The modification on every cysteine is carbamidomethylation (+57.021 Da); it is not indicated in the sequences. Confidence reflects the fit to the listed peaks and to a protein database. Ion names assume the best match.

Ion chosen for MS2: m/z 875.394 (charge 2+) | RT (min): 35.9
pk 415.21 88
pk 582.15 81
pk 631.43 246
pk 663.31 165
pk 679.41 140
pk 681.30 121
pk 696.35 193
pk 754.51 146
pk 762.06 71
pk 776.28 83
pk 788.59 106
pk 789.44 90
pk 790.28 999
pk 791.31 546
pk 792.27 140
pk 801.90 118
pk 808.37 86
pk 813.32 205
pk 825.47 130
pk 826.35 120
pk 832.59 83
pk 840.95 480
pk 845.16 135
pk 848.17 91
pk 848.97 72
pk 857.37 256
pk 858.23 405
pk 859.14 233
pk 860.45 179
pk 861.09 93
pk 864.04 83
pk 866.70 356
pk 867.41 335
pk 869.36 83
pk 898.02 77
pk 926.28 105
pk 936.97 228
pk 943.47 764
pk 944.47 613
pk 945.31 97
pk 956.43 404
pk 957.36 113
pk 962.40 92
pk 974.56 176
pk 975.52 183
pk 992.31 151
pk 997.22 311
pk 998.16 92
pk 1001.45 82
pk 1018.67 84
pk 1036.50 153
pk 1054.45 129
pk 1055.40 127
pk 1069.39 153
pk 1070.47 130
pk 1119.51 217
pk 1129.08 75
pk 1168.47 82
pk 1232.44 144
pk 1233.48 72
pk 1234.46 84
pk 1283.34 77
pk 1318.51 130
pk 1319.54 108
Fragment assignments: 582.15 y4 | 696.35 y5 +N | 825.47 y6 +E | 956.43 y7 +M | 1069.39 y8 +L | 1232.44 y9 +Y | 754.51 y11^2 +FQ | 681.30 b5 | 1054.45 b8 +LME | 1168.47 b9 +N | 1283.34 b10 +D | 679.41 y5-17 | 808.37 y6-17 | 663.31 b5-18 | 1036.50 b8-18 | 866.70 prec-18^2 | 957.36 y7 13C | 1070.47 y8 13C | 1233.48 y9 13C
Sequence: ELFQYLMENDEYR
Estimated probability: 0.99
PTMs: none; Molecular formula: C78H112N18O26S; Share of listed intensity explained: 24%; Backbone bonds with an ion: 8 of 12; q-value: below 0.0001; Order not fixed by the main ion series: E1-L2, F3-Q4, E11-R13

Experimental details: The sample was taken from Eubacterium limosum. Proteome of Eubacterium limosum grown on gamma-butyrobetaine to identify enzymes for its demethylation. Four biological replicate cultures were analyzed; comparison to lactate-grown cells comes from earlier datasets. Experimental condition: strain: ATCC 8486; genome: CP019962.1; material: cells; treatment: gamma-butyrobetaine as growth substrate; dose: 50 mM; medium: defined anaerobic low salt medium. Cleaved with trypsin. Mass spectrometer: Orbitrap Fusion. The fragment scans are low resolution (about ±0.5 m/z).